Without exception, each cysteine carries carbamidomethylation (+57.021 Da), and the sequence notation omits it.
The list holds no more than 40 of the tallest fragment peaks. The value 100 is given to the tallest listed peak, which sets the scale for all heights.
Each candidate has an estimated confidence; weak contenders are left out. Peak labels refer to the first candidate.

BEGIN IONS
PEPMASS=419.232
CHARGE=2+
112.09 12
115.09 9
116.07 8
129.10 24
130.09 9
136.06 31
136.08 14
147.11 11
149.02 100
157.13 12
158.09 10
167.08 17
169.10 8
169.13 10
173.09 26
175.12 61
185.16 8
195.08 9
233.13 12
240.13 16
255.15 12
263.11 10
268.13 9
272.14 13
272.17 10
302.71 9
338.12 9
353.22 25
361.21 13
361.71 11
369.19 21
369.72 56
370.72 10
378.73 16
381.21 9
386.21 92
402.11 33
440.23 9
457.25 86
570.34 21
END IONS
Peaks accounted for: 112.09 [R-NH3 immonium], 158.09 [y1-NH3], 175.12 [y1], 240.13 [a3], 268.13 [b3], 272.14 [y2-NH3], 353.22 [a4], 369.19 [y3-NH3], 381.21 [b4], 386.21 [y3], 440.23 [y4-NH3], 457.25 [y4], 570.34 [y5]
Likeliest peptide: [Gln->pyro-Glu]-QGVIAPNR (99%)
Formula: C36H60N12O11
Monoisotopic mass: 836.4505 Da
Explained intensity: 44%
Protein match: 40S ribosomal protein S6 (NCU08502, V5INQ2)
Position in protein: 65-72
Taxon: Neurospora crassa
Measured neutral mass: 836.449 Da

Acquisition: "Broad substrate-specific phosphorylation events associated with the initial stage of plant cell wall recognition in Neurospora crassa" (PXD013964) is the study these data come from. Sample organism: Neurospora crassa. Protease used: trypsin. The instrument in this experiment was Q Exactive.